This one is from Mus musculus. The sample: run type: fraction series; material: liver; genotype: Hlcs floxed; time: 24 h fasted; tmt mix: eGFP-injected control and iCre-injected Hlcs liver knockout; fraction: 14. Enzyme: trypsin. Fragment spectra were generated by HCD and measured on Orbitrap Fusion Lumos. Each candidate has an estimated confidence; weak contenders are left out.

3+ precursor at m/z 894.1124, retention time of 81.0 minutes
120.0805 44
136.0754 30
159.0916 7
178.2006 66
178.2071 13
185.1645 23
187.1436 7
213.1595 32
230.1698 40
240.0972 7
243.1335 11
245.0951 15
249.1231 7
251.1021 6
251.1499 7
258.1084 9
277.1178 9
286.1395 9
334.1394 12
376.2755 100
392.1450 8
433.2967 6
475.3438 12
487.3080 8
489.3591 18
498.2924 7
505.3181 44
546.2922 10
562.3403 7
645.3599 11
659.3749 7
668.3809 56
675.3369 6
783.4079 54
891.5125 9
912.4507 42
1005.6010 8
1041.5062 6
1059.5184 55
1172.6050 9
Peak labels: 376.2755 -> y1 +K[TMT6plex]; 505.3181 -> y2 +E; 668.3809 -> y3 +Y; 783.4079 -> y4 +D; 912.4507 -> y5 +E; 1059.5184 -> y6 +F; 1172.6050 -> y7 +I; 213.1595 -> b2 +VL; 498.2924 -> b5 +VAD; 645.3599 -> b6 +F; 487.3080 -> y2-H2O; 1041.5062 -> y6-H2O; 185.1645 -> a2; 240.0972 -> internal-EQ-H2O; 243.1335 -> internal-LE; 249.1231 -> internal-FE-CO; 258.1084 -> internal-EQ; 277.1178 -> internal-FE; 286.1395 -> internal-VAD; 334.1394 -> internal-ADF; 392.1450 -> internal-FED; 120.0805 -> imm. F; 136.0754 -> imm. Y; 230.1698 -> intact tag
Ranking:
1. VLVADFLEQNYDTIFEDYEK[TMT6plex]	99%
Molecular formula: C121[13C]4H183N24[15N]O40; Calculated monoisotopic mass: 2679.3159 Da; Bonds covered: 10 of 19; Protein's organism: Mus musculus; Precursor neutral mass: 2679.315 Da; Order taken from the database: V1-L2, V3-D5, L7-T13